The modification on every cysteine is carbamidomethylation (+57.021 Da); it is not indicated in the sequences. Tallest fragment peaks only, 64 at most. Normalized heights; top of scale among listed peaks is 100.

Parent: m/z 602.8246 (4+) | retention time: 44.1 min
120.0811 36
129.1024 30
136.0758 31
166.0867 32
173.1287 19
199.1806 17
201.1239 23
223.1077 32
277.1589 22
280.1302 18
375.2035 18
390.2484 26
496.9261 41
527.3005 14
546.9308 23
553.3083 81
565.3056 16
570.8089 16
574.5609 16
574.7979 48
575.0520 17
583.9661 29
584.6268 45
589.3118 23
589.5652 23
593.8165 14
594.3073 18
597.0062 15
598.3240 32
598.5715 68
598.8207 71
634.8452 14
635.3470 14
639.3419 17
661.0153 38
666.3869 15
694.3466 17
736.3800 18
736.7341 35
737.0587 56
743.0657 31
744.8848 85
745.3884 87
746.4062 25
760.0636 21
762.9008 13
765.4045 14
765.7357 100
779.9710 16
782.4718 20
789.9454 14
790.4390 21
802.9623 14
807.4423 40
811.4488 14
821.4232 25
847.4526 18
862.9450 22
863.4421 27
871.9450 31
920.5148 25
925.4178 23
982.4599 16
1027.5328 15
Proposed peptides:
1. LSNLHELLPNHLMETLYSRK (very high, 99%)
Mods: none | Molecular formula: C107H174N30O31S | Precursor error: +0.5 ppm | Explained intensity: 59% | Bond coverage: 14 of 19 | Order not shown by the fragments: N3-L4, P9-N10, M13-E14, S18-K20
What each peak is:
* 129.1024 = y1-18
* 136.0758 = imm. Y
* 173.1287 = a2
* 201.1239 = b2
* 277.1589 = y4^2
* 390.2484 = y3
* 496.9261 = y12^3
* 553.3083 = y4
* 565.3056 = b5
* 570.8089 = y9^2
* 598.3240 = precursor-18^4
* 598.5715 = precursor-17^4
* 598.8207 = precursor-17^4+i
* 634.8452 = b11^2
* 635.3470 = b11^2+i
* 639.3419 = y10^2
* 661.0153 = y16^3
* 666.3869 = y5
* 694.3466 = b6
* 736.3800 = y12-17^2
* 736.7341 = y18^3
* 744.8848 = y12^2
* 745.3884 = y12^2+i
* 765.7357 = y19^3
* 807.4423 = b7
* 821.4232 = b14^2
* 862.9450 = b15-18^2
* 863.4421 = b15-17^2
* 871.9450 = b15^2
* 920.5148 = b8
* 1027.5328 = y8

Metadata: Sample details: run type: standard. Fragmentation was carried out by HCD. The peptides are synthetic standards.